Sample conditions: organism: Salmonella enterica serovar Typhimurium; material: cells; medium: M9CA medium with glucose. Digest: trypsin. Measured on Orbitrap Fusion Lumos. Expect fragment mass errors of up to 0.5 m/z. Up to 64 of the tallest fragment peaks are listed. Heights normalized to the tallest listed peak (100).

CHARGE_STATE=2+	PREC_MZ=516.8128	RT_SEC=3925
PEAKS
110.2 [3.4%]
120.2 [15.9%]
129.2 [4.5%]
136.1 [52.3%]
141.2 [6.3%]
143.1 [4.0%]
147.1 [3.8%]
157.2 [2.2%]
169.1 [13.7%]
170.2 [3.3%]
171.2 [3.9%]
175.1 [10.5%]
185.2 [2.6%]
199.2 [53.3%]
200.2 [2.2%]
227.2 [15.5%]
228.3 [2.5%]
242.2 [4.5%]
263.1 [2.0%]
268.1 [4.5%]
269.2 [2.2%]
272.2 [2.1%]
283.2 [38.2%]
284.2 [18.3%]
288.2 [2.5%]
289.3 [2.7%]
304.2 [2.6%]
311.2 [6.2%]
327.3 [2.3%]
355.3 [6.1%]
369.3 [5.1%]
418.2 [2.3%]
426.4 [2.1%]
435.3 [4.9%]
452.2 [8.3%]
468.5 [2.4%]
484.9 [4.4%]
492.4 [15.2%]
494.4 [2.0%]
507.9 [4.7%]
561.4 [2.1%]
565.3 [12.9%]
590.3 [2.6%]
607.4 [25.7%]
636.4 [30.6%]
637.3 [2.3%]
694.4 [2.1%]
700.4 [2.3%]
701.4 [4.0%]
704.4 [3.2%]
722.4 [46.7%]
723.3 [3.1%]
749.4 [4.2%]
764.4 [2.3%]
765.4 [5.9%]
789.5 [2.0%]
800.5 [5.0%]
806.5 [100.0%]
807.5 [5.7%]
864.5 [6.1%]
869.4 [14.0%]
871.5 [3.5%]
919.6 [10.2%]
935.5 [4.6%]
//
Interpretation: IIGLAIYNR
Reliability: 0.99
Mods: none; Calculated monoisotopic mass: 1031.6128 Da; Error: -1.7 ppm; Matched intensity: 59%; Bonds covered: 8 of 8; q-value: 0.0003; Residues whose order the peaks leave open: none
Ion assignments: [(136.1, "Y immonium"), (157.2, "y1-H2O"), (175.1, "y1"), (199.2, "a2"), (227.2, "b2"), (272.2, "y2-NH3"), (283.2, "y4++"), (284.2, "b3"), (289.3, "y2"), (369.3, "a4"), (435.3, "y3-NH3"), (452.2, "y3"), (468.5, "b5"), (565.3, "y4"), (636.4, "y5"), (637.3, "y5 M+1"), (749.4, "y6"), (789.5, "y7-NH3"), (806.5, "y7"), (807.5, "y7 M+1"), (919.6, "y8")]